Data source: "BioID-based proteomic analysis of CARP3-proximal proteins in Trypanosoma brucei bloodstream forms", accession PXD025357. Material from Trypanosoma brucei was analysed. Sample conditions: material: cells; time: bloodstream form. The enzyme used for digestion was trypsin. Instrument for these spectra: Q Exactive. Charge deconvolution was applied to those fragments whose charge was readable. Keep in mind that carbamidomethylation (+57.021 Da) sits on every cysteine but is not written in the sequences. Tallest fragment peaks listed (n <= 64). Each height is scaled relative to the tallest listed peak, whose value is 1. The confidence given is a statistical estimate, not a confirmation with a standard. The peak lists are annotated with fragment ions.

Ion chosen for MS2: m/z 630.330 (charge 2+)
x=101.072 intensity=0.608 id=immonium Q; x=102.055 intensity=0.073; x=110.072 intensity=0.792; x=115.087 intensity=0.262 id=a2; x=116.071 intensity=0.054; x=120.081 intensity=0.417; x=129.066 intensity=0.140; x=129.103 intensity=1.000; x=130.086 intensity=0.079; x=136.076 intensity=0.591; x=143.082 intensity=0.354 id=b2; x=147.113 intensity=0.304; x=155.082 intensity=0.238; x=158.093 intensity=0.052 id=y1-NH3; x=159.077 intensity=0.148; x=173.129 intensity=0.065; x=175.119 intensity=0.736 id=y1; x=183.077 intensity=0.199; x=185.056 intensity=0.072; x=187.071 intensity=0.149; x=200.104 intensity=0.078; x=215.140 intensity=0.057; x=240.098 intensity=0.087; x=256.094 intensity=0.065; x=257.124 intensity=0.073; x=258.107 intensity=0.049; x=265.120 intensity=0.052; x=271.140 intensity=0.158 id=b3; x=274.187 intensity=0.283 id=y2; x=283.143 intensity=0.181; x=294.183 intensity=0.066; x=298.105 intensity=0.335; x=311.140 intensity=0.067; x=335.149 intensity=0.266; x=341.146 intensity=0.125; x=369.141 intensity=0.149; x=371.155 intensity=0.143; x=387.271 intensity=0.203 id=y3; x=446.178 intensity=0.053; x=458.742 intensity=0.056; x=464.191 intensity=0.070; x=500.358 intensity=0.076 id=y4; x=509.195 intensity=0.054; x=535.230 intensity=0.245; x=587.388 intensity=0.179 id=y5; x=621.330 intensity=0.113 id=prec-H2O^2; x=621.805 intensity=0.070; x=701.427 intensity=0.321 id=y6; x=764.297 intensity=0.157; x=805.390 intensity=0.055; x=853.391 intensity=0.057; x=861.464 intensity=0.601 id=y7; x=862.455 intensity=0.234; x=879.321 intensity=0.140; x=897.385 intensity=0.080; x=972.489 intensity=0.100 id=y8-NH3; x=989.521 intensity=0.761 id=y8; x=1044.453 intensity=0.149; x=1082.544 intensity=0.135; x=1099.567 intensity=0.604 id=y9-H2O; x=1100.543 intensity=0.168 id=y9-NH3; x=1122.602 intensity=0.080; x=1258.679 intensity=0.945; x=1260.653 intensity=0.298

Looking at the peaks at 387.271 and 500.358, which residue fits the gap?
Taking the difference yields 113.087, in agreement with leucine or isoleucine (L/I), residue mass 113.084.

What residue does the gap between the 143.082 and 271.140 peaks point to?
The spacing of 128.058 matches glutamine (Q), whose residue mass is 128.059.

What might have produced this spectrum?
AAQQCNSLLVR
Match confidence: 99%

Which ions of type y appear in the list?
y1, y2, y3, y4, y5, y6, y7 and y8.